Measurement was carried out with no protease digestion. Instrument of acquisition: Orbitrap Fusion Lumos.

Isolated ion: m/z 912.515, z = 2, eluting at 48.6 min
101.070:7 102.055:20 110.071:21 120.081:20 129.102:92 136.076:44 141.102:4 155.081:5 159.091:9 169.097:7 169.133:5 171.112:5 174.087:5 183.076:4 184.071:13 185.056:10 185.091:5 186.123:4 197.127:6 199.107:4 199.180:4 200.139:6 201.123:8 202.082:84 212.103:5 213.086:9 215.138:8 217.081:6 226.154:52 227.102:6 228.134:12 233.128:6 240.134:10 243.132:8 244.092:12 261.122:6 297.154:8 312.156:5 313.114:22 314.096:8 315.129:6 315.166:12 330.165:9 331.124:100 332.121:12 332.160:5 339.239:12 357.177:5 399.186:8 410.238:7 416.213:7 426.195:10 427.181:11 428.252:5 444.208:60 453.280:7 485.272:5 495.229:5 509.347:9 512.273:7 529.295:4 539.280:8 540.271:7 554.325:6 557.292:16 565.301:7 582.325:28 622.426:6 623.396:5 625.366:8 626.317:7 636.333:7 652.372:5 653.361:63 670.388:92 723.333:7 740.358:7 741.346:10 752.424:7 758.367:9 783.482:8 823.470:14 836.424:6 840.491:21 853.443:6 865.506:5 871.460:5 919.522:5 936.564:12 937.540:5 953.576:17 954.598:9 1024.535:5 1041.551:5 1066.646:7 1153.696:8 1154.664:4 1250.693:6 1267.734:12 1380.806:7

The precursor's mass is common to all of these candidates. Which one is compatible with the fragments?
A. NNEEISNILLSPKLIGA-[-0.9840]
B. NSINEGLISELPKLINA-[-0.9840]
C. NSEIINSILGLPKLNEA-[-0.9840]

C, NSEIINSILGLPKLNEA-[-0.9840]. Tally of matched b and y ions: 0 for A, 2 for B and 16 for C.

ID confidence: very high
Assigned peaks: 102.055 = immonium E, 171.112 = int. LG, 174.087 = a2, 184.071 = b2-H2O, 185.056 = b2-NH3, 200.139 = int. IN-CO, 201.123 = int. SI, 202.082 = b2, 215.138 = int. EI-CO, 217.081 = int. SE, 226.154 = int. PK, 228.134 = int. IN, 243.132 = int. EI, 244.092 = int. NE, 297.154 = int. INS-H2O, 312.156 = int. SEI-H2O, 313.114 = b3-H2O, 314.096 = b3-NH3, 315.129 = y3-NH3, 315.166 = int. INS, 330.165 = int. SEI, 331.124 = b3, 332.160 = y3, 339.239 = int. LPK, 357.177 = int. LNE, 416.213 = a4, 426.195 = b4-H2O, 427.181 = b4-NH3, 428.252 = int. IINS, 444.208 = b4, 453.280 = int. PKLN, 485.272 = int. KLNE, 529.295 = a5, 539.280 = b5-H2O, 540.271 = b5-NH3, 557.292 = b5, 582.325 = int. PKLNE, 625.366 = y12-H2O^2+, 652.372 = y6-H2O, 653.361 = y6-NH3, 670.388 = y6, 740.358 = b7-H2O, 741.346 = b7-NH3, 758.367 = b7, 783.482 = y7, 823.470 = y8-NH3, 840.491 = y8, 853.443 = b8-H2O, 871.460 = b8, 953.576 = y9, 1024.535 = b10-NH3, 1041.551 = b10, 1066.646 = y10, 1153.696 = y11, 1250.693 = y12-NH3, 1267.734 = y12, 1380.806 = y13